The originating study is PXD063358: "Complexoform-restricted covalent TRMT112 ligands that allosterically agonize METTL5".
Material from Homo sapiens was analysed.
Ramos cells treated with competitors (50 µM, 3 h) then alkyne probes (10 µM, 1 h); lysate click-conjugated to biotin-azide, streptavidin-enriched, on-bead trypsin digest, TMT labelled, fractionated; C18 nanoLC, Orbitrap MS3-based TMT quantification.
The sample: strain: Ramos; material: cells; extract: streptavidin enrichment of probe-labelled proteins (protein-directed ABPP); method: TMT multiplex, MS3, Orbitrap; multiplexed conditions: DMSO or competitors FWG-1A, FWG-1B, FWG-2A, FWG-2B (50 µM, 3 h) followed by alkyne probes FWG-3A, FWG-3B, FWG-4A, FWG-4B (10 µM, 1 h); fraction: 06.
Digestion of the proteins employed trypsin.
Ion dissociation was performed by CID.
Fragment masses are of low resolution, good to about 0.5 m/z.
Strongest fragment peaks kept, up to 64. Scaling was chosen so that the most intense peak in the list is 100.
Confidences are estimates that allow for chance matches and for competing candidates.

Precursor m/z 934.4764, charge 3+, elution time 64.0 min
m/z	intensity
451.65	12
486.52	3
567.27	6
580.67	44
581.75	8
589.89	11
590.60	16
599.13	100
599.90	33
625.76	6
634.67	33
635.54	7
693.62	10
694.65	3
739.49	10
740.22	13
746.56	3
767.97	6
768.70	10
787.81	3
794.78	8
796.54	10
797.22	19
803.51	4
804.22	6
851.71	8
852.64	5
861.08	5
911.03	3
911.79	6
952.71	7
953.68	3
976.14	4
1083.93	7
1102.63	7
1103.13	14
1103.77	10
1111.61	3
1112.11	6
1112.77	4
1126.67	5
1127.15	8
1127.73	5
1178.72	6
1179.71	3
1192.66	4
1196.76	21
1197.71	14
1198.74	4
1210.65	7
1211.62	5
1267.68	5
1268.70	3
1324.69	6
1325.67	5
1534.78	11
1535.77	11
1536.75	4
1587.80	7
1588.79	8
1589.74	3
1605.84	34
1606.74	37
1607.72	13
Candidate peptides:
- YLSSVSSQETQGGPLAPM[Oxidation]TGTIEK[TMTpro], confident, 99%
Calculated monoisotopic mass: 2800.4125 Da
Bonds covered: 10 of 23
Order taken from the database: Y1-V5, S6-Q11, P14-A16, P17-M18, G20-T21
Identified fragments:
451.65	12	y1
486.52	3	unknown
567.27	6	unknown
580.67	44	y2
581.75	8	y2 iso1
589.89	11	unknown
590.60	16	unknown
599.13	100	y8^2
599.90	33	unknown
625.76	6	unknown
634.67	33	b12^2
635.54	7	unknown
693.62	10	y3
694.65	3	y3 iso1
739.49	10	y11^2
740.22	13	unknown
746.56	3	unknown
767.97	6	unknown
768.70	10	unknown
787.81	3	unknown
794.78	8	unknown
796.54	10	y13^2
797.22	19	unknown
803.51	4	b16^2
804.22	6	unknown
851.71	8	y5
852.64	5	unknown
861.08	5	unknown
911.03	3	unknown
911.79	6	unknown
952.71	7	y6
953.68	3	y6 iso1
976.14	4	unknown
1083.93	7	unknown
1102.63	7	unknown
1103.13	14	unknown
1103.77	10	unknown
1111.61	3	b22^2
1112.11	6	unknown
1112.77	4	unknown
1126.67	5	y19^2
1127.15	8	unknown
1127.73	5	unknown
1178.72	6	y8-H2O
1179.71	3	unknown
1192.66	4	b11-H2O
1196.76	21	y8
1197.71	14	y8 iso1
1198.74	4	unknown
1210.65	7	b11
1211.62	5	b11 iso1
1267.68	5	unknown
1268.70	3	unknown
1324.69	6	b13
1325.67	5	b13 iso1
1534.78	11	b15 or y12
1535.77	11	unknown
1536.75	4	unknown
1587.80	7	unknown
1588.79	8	unknown
1589.74	3	unknown
1605.84	34	b16
1606.74	37	b16 iso1
1607.72	13	unknown